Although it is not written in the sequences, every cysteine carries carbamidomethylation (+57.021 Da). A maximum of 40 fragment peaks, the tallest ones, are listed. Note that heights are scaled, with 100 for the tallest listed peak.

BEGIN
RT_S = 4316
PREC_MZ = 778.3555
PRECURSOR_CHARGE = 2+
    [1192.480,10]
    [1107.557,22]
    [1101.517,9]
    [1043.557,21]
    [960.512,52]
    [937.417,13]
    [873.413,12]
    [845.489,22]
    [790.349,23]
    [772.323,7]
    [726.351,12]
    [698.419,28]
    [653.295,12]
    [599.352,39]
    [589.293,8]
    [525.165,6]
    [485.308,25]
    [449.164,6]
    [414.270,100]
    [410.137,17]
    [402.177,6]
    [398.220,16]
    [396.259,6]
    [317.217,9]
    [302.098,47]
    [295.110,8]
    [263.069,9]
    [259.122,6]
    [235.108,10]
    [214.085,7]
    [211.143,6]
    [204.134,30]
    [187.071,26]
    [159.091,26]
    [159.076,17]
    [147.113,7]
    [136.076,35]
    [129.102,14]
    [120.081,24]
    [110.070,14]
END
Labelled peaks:
147.113: y1
204.134: y2
317.217: y3
414.270: y4
485.308: y5
599.352: y6
698.419: y7
845.489: y8
960.512: y9
1107.557: y10
187.071: b2
302.098: b3
449.164: b4
129.102: y1-H2O
396.259: y4-H2O
1043.557: y10-CH4SO
159.076: a2
211.143: internal PL
263.069: internal M[Oxidation]D
295.110: internal FM[Oxidation]
410.137: internal DFM[Oxidation]
525.165: internal DFM[Oxidation]D
120.081: imm(F)
Interpretation: DADFM[Oxidation]DFVNAPLGK (very high, 99%)
Calculated monoisotopic mass: 1554.7024 Da | Explained intensity: 71% | Cleavages seen: 12 of 13 | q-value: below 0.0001 | Species: Sordaria macrospora | Neutral mass: 1554.696 Da

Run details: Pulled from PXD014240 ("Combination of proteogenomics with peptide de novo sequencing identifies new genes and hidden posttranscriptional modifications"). Taxonomy: Sordaria macrospora. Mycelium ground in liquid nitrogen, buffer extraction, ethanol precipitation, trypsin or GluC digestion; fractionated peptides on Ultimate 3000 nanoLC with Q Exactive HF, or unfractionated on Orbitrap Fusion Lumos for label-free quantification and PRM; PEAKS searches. Conditions of this sample: strain: R19027 (wild type); genotype: wild type; genome: PRJNA391581; material: mycelium; time: 7 days; medium: BMM liquid medium; method: trypsin digestion, pH 8. Protein cleavage by trypsin.